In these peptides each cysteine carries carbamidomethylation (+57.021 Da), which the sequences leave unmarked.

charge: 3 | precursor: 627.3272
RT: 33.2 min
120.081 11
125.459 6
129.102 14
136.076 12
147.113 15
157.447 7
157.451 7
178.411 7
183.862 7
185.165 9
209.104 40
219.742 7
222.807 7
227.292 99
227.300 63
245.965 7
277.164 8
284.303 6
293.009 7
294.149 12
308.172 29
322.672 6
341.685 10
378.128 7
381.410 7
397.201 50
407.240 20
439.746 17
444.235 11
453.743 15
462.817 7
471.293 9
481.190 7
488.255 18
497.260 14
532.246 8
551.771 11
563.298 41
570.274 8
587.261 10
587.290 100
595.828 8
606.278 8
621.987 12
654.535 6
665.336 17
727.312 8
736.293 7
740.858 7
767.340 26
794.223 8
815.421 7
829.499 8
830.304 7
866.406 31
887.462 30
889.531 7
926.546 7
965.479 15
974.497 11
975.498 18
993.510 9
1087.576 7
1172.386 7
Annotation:
120.081	F immonium
129.102	y1-18
147.113	y1
397.201	b6^2
444.235	y8^2
453.743	b7^2
471.293	y4
488.255	b8-18^2
497.260	b8^2
665.336	b5
887.462	y8
974.497	y9
975.498	b8-18
993.510	b8
1087.576	y10
Leading candidate: IEREHQISPGDFPNLK, strong
Modifications: none | Formula: C83H130N24O26 | Calculated mass: 1878.9588 Da | Error: +0.5 ppm | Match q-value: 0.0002 | From protein: EH domain-containing protein 3 (EHD3, Q9NZN3) | Protein positions: 342-357

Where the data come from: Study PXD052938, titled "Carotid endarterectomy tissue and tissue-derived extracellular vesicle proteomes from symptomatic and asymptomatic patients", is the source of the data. The sample comes from Homo sapiens. Carotid endarterectomy specimens from symptomatic and asymptomatic patients were dissected into the maximally diseased plaque zone and adjacent marginal zones. Extracellular vesicles were isolated from each region and profiled by label-free proteomics alongside a subset of intact tissues. The aim is to see how the plaque vesicle proteome differs by symptom status and tissue region. The digest was prepared with trypsin. Acquisition details: instrument Orbitrap Exploris 480, fragmentation HCD.